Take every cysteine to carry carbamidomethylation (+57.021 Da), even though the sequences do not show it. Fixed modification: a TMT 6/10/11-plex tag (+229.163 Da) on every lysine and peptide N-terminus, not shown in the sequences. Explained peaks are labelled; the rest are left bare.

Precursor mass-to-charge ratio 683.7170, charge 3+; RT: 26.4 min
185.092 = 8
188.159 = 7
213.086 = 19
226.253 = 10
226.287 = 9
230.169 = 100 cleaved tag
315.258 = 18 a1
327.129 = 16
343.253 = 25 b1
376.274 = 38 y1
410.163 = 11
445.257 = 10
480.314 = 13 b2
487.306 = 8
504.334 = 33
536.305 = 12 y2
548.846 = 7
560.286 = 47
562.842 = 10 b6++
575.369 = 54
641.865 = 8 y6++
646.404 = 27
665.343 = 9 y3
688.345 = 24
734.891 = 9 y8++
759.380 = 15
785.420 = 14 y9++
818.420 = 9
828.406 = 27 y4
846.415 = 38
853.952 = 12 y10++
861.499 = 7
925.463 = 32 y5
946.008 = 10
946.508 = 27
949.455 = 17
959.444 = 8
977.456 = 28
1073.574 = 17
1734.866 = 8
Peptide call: IHTGEKPYECK, probability 80%; or LHTGEKPYECK, probability 15%
Measured neutral mass: 2048.129 Da

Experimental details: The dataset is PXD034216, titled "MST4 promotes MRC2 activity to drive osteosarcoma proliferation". Sample species: Homo sapiens. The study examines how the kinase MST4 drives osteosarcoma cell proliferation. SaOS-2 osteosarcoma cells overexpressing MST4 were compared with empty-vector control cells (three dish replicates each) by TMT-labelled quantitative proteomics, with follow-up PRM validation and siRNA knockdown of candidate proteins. Experimental condition: strain: SaOS-2; material: osteosarcoma cells; tmt mix: MST4 overexpression and empty vector control, three replicates each. The digest was prepared with trypsin. Mass spectrometer: Orbitrap Fusion. Fragmentation method: HCD.